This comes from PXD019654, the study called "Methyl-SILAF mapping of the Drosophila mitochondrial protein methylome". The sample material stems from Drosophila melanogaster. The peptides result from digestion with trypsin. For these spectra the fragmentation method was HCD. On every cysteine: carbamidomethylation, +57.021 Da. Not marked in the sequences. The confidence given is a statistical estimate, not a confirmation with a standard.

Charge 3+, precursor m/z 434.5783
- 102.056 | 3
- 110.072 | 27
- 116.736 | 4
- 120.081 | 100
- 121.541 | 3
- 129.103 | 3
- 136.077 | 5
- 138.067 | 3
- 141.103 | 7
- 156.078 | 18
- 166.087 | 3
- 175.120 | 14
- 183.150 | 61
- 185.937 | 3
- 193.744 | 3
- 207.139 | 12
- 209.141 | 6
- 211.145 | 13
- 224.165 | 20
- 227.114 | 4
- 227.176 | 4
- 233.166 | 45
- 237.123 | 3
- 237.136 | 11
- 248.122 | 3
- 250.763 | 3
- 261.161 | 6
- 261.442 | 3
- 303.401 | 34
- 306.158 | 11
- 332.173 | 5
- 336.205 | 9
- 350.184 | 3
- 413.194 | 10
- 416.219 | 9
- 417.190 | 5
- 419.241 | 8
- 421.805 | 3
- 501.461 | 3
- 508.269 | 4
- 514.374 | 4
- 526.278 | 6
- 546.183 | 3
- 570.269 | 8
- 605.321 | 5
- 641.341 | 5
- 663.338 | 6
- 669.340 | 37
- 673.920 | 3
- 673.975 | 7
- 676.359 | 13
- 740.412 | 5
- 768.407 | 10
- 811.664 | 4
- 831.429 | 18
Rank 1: FLPIPAHIWAH 0.99
Calculated monoisotopic mass: 1300.7081 Da
Precursor mass error: +3.8 ppm
Intensity explained: 59%
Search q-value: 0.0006
Protein match: GH20802p (Dmel\CG2233, Q9W3L4)
Stretches of unproven order: F1-L2, P3-I4, P5-A6
Peaks accounted for:
ion	m/z
imm(H)	110.072
imm(F)	120.081
y1-H2O	138.067
y1	156.078
internal LP-CO	183.150
internal LP	211.145
y2	227.114
a2	233.166
b2	261.161
internal PAH	306.158
y5²⁺	332.173
y3	413.194
y7²⁺	416.219
internal IPAH	419.241
y4-H2O	508.269
y4	526.278
internal PAHIW	605.321
y5	663.338
internal PAHIWA	676.359
y7	831.429